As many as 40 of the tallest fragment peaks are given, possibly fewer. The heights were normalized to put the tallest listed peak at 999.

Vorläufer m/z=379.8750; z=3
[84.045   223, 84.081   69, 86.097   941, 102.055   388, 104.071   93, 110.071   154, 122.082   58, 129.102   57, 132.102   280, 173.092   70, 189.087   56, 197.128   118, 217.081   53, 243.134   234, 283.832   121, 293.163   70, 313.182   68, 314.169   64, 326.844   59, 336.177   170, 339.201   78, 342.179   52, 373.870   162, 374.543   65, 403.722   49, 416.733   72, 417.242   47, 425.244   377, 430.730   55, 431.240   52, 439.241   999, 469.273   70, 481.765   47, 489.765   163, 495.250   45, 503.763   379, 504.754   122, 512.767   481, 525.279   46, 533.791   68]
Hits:
* AENRRLHEL, probability 99%
Modified residues: none
Theoretical neutral mass: 1136.6051 Da
Mass error: -1.7 ppm
Matched intensity: 63%
Cleavages seen: 5 of 8
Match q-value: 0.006
Precursor neutral mass: 1136.603 Da
Order not shown by the fragments: N3-R5, L6-H7
Explained peaks: [(84.045, "imm(E-H2O)"), (86.097, "imm(L/I)"), (102.055, "imm(E)"), (110.071, "imm(H)"), (132.102, "y(1)"), (173.092, "a(2)"), (243.134, "y(2)-H2O"), (313.182, "y(7) 3+"), (314.169, "b(5) 2+"), (373.870, "precursor-H2O 3+"), (430.730, "b(7)-NH3 2+"), (439.241, "b(7) 2+"), (469.273, "y(7) 2+"), (495.250, "b(8)-NH3 2+"), (503.763, "b(8) 2+"), (525.279, "y(8)-NH3 2+"), (533.791, "y(8) 2+")]

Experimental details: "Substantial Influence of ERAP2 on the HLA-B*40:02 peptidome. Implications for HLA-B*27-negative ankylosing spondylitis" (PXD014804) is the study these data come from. Sample: Homo sapiens. Sample details: strain: HMy2.C1R transfected with HLA-B*40:02; material: B lymphoblastoid cells; extract: HLA class I-bound peptides (W6/32 immunoaffinity, acid elution). Measurement was carried out with no protease digestion. Run on Q Exactive, fragmented with HCD.